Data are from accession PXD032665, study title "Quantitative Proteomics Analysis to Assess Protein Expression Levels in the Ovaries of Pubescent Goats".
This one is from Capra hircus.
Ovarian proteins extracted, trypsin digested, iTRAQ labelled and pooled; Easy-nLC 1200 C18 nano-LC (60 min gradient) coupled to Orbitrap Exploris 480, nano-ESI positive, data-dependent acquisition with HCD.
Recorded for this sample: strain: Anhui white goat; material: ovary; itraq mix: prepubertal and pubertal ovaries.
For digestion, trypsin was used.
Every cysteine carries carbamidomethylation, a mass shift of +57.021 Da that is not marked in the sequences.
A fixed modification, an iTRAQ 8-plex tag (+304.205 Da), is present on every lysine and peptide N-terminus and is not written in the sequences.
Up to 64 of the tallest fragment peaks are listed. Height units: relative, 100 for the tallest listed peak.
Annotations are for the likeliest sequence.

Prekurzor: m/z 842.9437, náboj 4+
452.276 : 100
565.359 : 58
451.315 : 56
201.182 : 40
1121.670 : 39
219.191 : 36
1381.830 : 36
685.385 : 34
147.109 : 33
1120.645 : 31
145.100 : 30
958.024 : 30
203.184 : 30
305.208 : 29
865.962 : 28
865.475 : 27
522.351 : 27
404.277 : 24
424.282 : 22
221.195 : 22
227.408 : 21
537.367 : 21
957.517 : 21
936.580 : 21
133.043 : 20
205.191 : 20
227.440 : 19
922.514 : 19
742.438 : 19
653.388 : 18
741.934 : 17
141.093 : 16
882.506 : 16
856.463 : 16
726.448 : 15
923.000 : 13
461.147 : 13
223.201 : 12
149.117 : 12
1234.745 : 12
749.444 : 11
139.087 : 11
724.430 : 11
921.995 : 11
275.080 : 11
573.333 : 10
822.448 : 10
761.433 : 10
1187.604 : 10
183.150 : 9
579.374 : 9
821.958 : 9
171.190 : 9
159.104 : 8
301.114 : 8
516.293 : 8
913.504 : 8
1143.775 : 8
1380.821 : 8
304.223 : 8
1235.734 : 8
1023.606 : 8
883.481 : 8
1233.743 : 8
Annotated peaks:
* 451.315 = y1
* 522.351 = y2
* 653.388 = y3
* 724.430 = y4
* 882.506 = y6
* 404.277 = b1
* 761.433 = b4
* 516.293 = b6++
* 685.385 = b10++
* 741.934 = b11++
* 821.958 = b12++
* 865.475 = b13++
* 921.995 = b14++
* 957.517 = b15++
* 1187.604 = b20++
* 856.463 = b13-H2O++
* 913.504 = b14-NH3++
* 275.080 = int(CGG)
* 301.114 = int(GGAD)
* 133.043 = immonium C(cam)
* 742.438 = b11++ isotope
* 958.024 = b15++ isotope
Shortlist:
* VLEDNRLPGAICSLACGGADIGTAMAK (prob. 99%)
Mods: only the fixed ones
Matched intensity: 32%
Bond coverage: 15 of 26
Neutral mass: 3367.746 Da
Order not fixed by the main ion series: L2-D4, N5-R6, L7-A10, C16-D20, G22-T23
Probably mixed in: FLPSPLFQK [z=2] - b2 565.359, y2 579.374, b4 749.444, y5 936.580, y6 1023.606, y8 1233.743